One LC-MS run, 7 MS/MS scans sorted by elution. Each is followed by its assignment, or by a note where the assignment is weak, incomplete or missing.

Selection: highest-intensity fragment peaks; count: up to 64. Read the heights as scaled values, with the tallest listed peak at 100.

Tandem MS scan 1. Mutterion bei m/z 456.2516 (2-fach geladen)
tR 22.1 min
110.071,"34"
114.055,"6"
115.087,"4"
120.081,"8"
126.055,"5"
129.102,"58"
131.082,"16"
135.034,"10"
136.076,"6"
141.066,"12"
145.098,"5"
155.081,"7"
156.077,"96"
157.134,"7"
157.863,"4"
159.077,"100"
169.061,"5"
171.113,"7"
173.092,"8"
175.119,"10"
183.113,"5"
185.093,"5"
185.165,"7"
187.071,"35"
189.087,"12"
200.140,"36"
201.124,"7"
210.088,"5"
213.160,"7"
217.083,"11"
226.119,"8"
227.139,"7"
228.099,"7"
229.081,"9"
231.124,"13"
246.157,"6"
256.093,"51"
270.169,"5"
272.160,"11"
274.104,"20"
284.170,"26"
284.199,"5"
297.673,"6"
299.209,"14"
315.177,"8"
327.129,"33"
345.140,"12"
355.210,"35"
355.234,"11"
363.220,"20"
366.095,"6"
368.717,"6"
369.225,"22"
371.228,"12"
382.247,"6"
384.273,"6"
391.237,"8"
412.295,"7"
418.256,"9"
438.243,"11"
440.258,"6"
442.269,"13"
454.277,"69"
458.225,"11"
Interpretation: DASAIVAKH (0.98)
Fragment ions:
  159.077 a2
  156.077 y1
  454.277 y4
  256.093 b3-H2O
  200.140 internal-AK
  355.210 y3
  187.071 b2
  110.071 imm. H
  327.129 b4-H2O
  284.170 y2
  274.104 b3
  363.220 y7^2+
  299.209 internal-VAK
  371.228 internal-SAIV
  345.140 b4
  272.160 internal-SAI
  355.234 internal-AIVA
  458.225 b5
  213.160 internal-IV
  185.165 internal-IV-CO
  412.295 internal-IVAK
  171.113 internal-VA
  284.199 internal-AIV
  169.061 b2-H2O

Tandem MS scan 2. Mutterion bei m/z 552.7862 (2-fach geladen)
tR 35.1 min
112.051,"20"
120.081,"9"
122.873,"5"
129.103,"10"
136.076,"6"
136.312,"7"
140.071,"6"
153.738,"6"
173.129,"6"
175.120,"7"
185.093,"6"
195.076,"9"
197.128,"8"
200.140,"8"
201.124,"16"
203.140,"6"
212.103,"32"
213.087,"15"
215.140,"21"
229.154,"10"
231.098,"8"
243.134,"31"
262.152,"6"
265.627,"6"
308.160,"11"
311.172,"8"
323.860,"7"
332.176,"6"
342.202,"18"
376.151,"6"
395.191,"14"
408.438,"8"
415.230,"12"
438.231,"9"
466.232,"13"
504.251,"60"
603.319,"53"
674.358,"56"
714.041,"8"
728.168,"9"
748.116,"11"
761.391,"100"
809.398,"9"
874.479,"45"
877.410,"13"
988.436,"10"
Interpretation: ETLSAVTNNR (0.98)
Fragment ions:
  761.391 y7
  504.251 y4
  674.358 y6
  603.319 y5
  874.479 y8
  215.140 internal-TL
  201.124 internal-LS
  213.087 b2-H2O
  197.128 internal-TL-H2O
  231.098 b2
  175.120 y1
  173.129 internal-LS-CO

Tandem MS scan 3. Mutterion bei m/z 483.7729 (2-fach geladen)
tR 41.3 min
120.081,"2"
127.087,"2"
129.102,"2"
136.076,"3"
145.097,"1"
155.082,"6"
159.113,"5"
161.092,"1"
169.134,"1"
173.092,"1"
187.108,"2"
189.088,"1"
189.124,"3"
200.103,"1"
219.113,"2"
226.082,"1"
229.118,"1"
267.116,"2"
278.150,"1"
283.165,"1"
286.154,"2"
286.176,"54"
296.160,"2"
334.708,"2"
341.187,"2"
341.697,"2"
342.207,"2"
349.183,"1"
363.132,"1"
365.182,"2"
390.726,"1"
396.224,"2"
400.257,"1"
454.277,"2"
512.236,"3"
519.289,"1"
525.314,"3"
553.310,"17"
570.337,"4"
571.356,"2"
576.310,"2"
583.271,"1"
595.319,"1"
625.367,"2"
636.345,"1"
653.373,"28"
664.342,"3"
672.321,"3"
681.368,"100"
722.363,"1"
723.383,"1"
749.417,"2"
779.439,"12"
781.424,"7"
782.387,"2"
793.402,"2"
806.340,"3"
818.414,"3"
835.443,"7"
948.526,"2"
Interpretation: REPVAQPGL (0.90)
Fragment ions:
  681.368 b6
  286.176 y3
  653.373 a6
  553.310 b5
  835.443 b8
  155.082 internal-PG
  664.342 b6-NH3
  525.314 a5
  818.414 b8-NH3
  189.124 y2
  793.402 y8-NH3
  286.154 b2
  396.224 y4-H2O
  127.087 internal-PG-CO
  341.187 b6^2+
  200.103 internal-AQ

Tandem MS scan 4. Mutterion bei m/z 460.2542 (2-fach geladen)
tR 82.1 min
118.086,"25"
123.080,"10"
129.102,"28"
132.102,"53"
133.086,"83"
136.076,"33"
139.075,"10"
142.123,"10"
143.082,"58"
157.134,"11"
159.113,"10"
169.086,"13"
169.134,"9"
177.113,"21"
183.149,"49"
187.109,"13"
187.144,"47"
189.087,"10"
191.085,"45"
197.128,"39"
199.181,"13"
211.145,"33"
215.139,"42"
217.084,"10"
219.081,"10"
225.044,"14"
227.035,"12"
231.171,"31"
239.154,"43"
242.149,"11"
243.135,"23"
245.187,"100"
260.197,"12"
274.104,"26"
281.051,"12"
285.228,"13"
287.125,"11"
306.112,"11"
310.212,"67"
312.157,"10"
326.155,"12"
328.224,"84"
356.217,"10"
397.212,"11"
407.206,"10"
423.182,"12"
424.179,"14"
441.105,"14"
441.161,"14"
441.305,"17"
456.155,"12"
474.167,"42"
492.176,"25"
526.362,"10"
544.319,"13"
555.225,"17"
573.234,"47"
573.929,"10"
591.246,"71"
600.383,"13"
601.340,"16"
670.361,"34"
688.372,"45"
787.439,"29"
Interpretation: none found

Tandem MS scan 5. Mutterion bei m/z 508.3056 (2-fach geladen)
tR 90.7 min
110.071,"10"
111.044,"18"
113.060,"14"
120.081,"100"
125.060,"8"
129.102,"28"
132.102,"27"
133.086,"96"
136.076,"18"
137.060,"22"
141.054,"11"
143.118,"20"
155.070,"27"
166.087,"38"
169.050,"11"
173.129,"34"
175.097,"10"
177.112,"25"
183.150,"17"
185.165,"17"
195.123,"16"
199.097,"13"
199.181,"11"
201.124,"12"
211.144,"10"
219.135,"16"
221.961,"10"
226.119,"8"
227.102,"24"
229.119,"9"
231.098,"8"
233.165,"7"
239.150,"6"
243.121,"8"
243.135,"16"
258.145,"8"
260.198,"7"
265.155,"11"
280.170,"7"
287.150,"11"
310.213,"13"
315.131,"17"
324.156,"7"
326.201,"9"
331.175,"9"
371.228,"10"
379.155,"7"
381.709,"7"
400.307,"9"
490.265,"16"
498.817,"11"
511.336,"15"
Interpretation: no reliable match

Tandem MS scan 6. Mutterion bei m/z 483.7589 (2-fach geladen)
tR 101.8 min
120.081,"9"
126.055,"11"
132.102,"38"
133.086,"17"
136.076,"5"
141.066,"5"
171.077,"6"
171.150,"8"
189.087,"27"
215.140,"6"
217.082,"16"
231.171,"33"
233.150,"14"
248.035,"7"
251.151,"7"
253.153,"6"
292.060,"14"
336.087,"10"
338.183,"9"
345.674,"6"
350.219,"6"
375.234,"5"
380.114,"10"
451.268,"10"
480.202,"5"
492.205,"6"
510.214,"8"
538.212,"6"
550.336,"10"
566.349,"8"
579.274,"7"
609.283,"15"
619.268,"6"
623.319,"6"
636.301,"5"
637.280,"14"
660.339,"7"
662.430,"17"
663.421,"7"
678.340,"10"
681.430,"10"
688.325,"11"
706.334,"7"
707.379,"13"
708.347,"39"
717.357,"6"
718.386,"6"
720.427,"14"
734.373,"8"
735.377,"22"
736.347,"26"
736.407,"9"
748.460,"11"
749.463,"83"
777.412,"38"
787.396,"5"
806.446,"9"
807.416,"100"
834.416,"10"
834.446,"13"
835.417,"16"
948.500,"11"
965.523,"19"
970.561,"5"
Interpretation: unassigned

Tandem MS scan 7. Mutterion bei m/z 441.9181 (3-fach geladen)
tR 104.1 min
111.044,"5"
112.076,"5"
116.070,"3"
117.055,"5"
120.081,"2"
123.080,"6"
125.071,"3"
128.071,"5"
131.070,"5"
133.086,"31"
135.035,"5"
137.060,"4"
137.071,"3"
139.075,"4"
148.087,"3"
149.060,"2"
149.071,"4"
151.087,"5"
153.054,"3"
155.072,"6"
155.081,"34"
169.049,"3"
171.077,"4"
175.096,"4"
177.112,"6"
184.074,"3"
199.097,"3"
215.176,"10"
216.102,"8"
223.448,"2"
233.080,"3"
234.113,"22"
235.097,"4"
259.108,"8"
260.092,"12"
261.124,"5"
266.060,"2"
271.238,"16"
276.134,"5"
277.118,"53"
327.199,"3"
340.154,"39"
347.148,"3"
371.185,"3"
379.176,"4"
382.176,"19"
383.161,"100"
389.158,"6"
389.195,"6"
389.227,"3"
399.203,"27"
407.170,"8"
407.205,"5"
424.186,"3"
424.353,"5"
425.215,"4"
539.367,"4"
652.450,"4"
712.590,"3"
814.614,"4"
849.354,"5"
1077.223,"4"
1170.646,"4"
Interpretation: no reliable match

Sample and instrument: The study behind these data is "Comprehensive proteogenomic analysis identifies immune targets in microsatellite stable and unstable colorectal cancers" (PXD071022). The sample analysed here came from Homo sapiens. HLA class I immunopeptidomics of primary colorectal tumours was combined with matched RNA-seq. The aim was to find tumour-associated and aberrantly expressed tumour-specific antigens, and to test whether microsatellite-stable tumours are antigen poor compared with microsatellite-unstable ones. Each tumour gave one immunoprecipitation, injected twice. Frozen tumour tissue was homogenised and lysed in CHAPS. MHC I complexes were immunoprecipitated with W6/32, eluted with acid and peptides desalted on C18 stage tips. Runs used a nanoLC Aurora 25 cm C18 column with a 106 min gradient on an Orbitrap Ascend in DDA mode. Sample details: material: primary tumor tissue (colon); clinical group: colorectal adenocarcinoma; extract: HLA class I peptides (W6/32 immunoprecipitation). The peptides were measured without protease digestion. Mass spectrometer used: Orbitrap Ascend.